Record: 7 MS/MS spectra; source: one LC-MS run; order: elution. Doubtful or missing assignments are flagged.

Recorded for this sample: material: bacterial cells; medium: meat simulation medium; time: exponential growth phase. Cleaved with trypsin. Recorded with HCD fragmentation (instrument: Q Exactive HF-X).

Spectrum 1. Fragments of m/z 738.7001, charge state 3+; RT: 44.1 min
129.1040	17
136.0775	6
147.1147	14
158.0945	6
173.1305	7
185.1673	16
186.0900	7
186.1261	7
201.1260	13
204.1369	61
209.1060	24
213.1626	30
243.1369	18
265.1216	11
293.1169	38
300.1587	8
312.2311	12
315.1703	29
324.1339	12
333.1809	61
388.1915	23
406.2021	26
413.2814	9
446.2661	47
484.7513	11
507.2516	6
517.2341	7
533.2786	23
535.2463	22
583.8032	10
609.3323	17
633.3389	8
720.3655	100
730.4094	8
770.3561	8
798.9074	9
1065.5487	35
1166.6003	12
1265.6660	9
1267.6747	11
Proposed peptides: no peptide assigned
Observed mass: 2213.078 Da

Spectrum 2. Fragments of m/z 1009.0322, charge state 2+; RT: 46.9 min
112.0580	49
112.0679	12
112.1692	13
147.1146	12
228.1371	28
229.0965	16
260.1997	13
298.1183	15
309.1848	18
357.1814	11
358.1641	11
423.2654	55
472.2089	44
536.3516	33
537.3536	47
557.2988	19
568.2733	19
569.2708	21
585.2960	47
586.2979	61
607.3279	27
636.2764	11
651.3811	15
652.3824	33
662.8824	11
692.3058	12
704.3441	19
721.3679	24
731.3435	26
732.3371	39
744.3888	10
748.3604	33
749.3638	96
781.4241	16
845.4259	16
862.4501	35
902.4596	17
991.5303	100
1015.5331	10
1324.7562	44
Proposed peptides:
  NNSVNYPVLLSAHPTYAR as its M+1 isotope - 0.90
Molecular formula: C90H138N26O27 | Observed mass: 2016.050 Da (M+1 peak)
Fragment assignments: 607.3279 [y5+]; 744.3888 [y6+]; 902.4596 [y8+]; 1324.7562 [y12+]; 662.8824 [y12++]; 229.0965 [b2+]; 692.3058 [b6+]; 298.1183 [b3-H2O+]

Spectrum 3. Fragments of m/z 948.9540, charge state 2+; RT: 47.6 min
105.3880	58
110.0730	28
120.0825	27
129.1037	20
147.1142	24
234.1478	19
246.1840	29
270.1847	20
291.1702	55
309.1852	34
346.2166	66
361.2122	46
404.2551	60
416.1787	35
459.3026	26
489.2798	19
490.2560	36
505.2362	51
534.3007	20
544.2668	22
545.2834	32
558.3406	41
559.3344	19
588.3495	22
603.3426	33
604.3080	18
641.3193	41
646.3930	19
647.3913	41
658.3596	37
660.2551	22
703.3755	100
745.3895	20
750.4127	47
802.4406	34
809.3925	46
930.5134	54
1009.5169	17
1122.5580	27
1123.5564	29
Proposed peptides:
  MFHEDIGADSSFPNLSK as its M+2 isotope - 0.85
Molecular formula: C83H123N21O28S | Observed mass: 1895.893 Da (M+2 peak)
Fragment assignments: 147.1142 [y1+]; 234.1478 [y2+]; 558.3406 [y5+]; 1122.5580 [y11+]; 416.1787 [b3+]; 660.2551 [b5+]; 129.1037 [y1-H2O+]; 110.0730 [H immonium]; 120.0825 [F immonium]; 1123.5564 [y11+ isotope]

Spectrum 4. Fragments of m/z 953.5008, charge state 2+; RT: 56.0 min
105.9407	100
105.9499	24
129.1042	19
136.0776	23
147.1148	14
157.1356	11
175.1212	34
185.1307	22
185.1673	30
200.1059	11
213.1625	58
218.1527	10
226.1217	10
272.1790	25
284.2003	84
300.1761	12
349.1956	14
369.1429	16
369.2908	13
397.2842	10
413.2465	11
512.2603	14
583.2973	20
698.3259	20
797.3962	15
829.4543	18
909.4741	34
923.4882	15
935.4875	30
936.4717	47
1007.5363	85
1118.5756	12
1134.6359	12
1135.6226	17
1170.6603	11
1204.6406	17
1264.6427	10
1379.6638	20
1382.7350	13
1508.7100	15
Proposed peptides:
  VLALEDEQPIVDAYMAK as its M+1 isotope - 0.99
Molecular formula: C85H137N19O28S | Observed mass: 1904.987 Da (M+1 peak)
Fragment assignments: 147.1148 [y1+]; 218.1527 [y2+]; 349.1956 [y3+]; 512.2603 [y4+]; 583.2973 [y5+]; 698.3259 [y6+]; 797.3962 [y7+]; 1007.5363 [y9+]; 1264.6427 [y11+]; 1379.6638 [y12+]; 1508.7100 [y13+]; 213.1625 [b2+]; 284.2003 [b3+]; 397.2842 [b4+]; 129.1042 [y1-H2O+]; 1118.5756 [y10-NH3+]; 185.1673 [a2+]; 369.2908 [a4+]; 157.1356 [int. LA-CO]; 185.1307 [int. LA]; 226.1217 [int. QP]; 136.0776 [Y immonium]

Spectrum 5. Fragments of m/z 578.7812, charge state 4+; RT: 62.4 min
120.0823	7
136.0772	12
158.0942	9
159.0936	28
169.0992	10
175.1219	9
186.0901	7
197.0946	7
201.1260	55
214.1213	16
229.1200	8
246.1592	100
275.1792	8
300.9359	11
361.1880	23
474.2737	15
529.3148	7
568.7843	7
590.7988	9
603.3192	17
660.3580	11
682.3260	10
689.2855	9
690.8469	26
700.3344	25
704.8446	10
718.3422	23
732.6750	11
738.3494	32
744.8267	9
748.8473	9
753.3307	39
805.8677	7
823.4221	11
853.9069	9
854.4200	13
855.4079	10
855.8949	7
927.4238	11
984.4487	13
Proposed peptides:
  VNAYNPGIVLTPMWDEIDAR and a calcium ion in place of two protons (+37.947 Da), position not fixed by the fragments - 0.40
Observed mass: 2311.096 Da
Fragment assignments: 175.1219 [y1+]; 246.1592 [y2+]; 361.1880 [y3+]; 474.2737 [y4+]; 603.3192 [y5+]; 214.1213 [b2+]; 158.0942 [y1-NH3+]; 197.0946 [b2-NH3+]; 136.0772 [Y immonium]; 159.0936 [W immonium]

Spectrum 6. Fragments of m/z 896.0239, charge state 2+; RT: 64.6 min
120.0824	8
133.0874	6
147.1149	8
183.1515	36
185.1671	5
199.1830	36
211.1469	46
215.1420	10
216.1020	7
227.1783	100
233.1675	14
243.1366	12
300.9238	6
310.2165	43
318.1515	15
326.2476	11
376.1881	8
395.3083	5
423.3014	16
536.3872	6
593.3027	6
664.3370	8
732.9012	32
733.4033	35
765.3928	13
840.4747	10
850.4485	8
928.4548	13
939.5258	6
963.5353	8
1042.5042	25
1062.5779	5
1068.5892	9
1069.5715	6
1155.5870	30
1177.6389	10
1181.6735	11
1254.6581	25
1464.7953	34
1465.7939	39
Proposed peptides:
  LLVPIVINYTASDMLK as its M+1 isotope - 0.99
Molecular formula: C83H140N18O23S | Observed mass: 1790.033 Da (M+1 peak)
Fragment assignments: 147.1149 [y1+]; 593.3027 [y5+]; 664.3370 [y6+]; 765.3928 [y7+]; 928.4548 [y8+]; 1042.5042 [y9+]; 1155.5870 [y10+]; 1254.6581 [y11+]; 1464.7953 [y13+]; 732.9012 [y13++]; 227.1783 [b2+]; 326.2476 [b3+]; 423.3014 [b4+]; 536.3872 [b5+]; 199.1830 [a2+]; 395.3083 [a4+]; 183.1515 [int. PI-CO]; 211.1469 [int. PI]; 310.2165 [int. LVP]; 733.4033 [y13++ isotope]; 1465.7939 [y13+ isotope]

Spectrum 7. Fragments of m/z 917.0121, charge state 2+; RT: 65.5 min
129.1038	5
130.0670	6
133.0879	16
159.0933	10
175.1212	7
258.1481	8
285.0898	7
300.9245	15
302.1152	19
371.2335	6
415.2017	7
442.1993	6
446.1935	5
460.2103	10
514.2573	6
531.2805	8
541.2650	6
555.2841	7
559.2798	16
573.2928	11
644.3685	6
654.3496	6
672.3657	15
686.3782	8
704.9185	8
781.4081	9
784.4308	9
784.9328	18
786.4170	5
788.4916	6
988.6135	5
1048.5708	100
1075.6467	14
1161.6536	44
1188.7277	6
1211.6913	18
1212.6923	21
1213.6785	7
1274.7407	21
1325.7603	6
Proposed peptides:
  VSDSGLILPAVSFGLW(ox)R - 0.35
Observed mass: 1832.010 Da
Fragment assignments: 175.1212 [y1+]; 781.4081 [y6+]; 1048.5708 [y9+]; 1161.6536 [y10+]; 1274.7407 [y11+]; 446.1935 [b5+]; 559.2798 [b6+]; 672.3657 [b7+]; 541.2650 [b6-H2O+]; 654.3496 [b7-H2O+]; 531.2805 [a6+]; 644.3685 [a7+]; 258.1481 [int. SGL]; 371.2335 [int. SGLI]; 159.0933 [W immonium]